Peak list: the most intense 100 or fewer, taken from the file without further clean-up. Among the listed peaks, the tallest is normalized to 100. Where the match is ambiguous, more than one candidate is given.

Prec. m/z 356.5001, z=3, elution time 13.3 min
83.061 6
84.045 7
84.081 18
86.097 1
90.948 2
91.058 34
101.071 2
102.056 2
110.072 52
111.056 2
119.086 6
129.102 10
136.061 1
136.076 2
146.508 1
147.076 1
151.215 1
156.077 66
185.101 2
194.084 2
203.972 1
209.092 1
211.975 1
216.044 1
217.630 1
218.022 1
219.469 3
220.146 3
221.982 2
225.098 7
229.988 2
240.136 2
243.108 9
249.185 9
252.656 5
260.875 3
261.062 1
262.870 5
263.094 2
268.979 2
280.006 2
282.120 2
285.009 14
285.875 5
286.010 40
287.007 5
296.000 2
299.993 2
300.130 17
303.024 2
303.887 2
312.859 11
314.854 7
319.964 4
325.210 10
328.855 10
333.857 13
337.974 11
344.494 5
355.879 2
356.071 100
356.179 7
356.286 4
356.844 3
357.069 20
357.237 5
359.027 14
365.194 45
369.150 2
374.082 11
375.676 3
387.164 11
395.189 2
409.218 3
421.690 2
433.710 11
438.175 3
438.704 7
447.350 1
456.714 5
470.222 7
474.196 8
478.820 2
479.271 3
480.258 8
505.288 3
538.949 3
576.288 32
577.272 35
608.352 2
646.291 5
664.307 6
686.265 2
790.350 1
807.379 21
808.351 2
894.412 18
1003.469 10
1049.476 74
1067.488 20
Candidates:
#1 QPRPDSSGSH (0.99)
Modifications: none; Elemental formula: C42H66N16O17; Calculated monoisotopic mass: 1066.4792 Da; Error: -0.7 ppm; Intensity explained: 40%; From protein: Protein tweety homolog 3 (TTYH3, Q9C0H2); Location: 514-523; Neutral mass: 1066.478 Da
Peak labels:
156.077  y1
110.072  imm. H
365.194  b3-NH3
577.272  b5-NH3
576.288  b5-H2O
807.379  b8-H2O
1067.488  p
894.412  b9-H2O
300.130  y3
387.164  y4
243.108  y2
474.196  y5
84.045  imm. Q-NH3
470.222  y9 2+
225.098  y2-H2O
664.307  b6-NH3
456.714  b9 2+
479.271  b4
375.676  b7-H2O 2+
369.150  y4-H2O
101.071  a1
421.690  y8 2+
194.084  y4 2+
240.136  b4 2+
808.351  b8-NH3
686.265  y7
282.120  y3-H2O
209.092  b2-NH3

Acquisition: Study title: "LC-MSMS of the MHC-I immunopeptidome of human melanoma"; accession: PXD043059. Sample from Homo sapiens. Sample details: extract: MHC class I immunoprecipitated peptides. No digest: the peptides were measured without adding a protease. Instrument | orbitrap.